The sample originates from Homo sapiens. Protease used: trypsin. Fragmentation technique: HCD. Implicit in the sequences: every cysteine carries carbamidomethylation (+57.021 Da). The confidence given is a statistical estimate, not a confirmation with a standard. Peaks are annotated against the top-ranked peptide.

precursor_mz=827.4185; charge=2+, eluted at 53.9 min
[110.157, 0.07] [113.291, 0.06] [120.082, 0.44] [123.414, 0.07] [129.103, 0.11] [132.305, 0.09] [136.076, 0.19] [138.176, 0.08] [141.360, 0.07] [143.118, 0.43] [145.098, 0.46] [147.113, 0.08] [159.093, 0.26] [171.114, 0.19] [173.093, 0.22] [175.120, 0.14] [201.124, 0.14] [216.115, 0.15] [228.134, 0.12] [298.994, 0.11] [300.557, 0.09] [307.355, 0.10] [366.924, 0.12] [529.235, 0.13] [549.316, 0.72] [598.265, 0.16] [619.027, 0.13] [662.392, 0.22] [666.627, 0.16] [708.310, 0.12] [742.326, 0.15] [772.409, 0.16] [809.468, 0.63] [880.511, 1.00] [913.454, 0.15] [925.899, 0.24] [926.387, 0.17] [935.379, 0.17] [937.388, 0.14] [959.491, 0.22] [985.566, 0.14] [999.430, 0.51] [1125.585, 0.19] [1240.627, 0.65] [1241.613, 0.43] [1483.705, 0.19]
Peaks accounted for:
ion	m/z
y7	880.511
y4	549.316
y10	1240.627
y6	809.468
Imm-F	120.082
a2	143.118
Imm-W	159.093
y5	662.392
y9	1125.585
b2	171.114
y12	1483.705
y1	175.120
b5	529.235
b3	228.134
Leading candidate: AVGWDNMAFIFLNR (0.99)
Monoisotopic mass: 1652.8133 Da; Intensity explained: 50%; Bonds covered: 9 of 13; Protein: Intraflagellar transport protein 172 homolog (IFT172, Q9UG01); Protein's organism: Homo sapiens; Measured neutral mass: 1652.822 Da